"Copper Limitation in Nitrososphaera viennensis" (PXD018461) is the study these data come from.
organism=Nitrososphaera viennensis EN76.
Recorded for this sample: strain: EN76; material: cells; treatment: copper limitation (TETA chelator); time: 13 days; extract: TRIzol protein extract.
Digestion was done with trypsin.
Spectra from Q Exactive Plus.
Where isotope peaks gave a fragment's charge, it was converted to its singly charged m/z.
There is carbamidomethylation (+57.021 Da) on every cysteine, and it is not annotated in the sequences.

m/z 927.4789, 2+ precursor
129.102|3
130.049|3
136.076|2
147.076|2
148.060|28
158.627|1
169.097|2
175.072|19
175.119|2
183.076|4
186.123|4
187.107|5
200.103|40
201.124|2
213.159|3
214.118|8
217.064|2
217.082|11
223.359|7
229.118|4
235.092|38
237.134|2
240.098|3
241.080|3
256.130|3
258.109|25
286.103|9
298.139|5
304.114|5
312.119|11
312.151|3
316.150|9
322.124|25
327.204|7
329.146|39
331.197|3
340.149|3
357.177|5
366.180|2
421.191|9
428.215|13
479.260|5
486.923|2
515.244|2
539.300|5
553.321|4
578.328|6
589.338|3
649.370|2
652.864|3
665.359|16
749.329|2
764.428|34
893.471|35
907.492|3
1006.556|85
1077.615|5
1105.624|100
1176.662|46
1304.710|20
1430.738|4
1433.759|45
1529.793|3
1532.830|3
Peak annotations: 130.05 -> y1-18, 147.08 -> internal SS-28, 148.06 -> y1, 175.07 -> internal SS, 187.11 -> a2, 200.10 -> internal AQ, 201.12 -> internal VE-28, 213.16 -> internal LV, 217.08 -> y2-18, 229.12 -> internal VE, 235.09 -> y2, 237.13 -> internal VH, 240.10 -> internal QE-18, 258.11 -> internal QE, 298.14 -> b3-18, 304.11 -> y3-18, 316.15 -> b3, 322.12 -> y3, 329.15 -> internal AQE, 357.18 -> internal QEV, 366.18 -> internal HVE, 421.19 -> y4, 428.22 -> internal VAQE, 479.26 -> internal HVEL, 553.32 -> b10^2, 652.86 -> b12^2, 665.36 -> b6, 749.33 -> y7, 764.43 -> b7, 893.47 -> b8, 1006.56 -> b9, 1105.62 -> b10, 1176.66 -> b11, 1304.71 -> b12, 1433.76 -> b13, 1532.83 -> b14
Top candidate: VDTLVHVELVAQEVSSE
Match confidence: 0.99
Mods: none
Molecular formula: C80H132N20O30
Calculated monoisotopic mass: 1852.9418 Da
Error: +0.8 ppm
Organism: Nitrososphaera viennensis
Observed mass: 1852.943 Da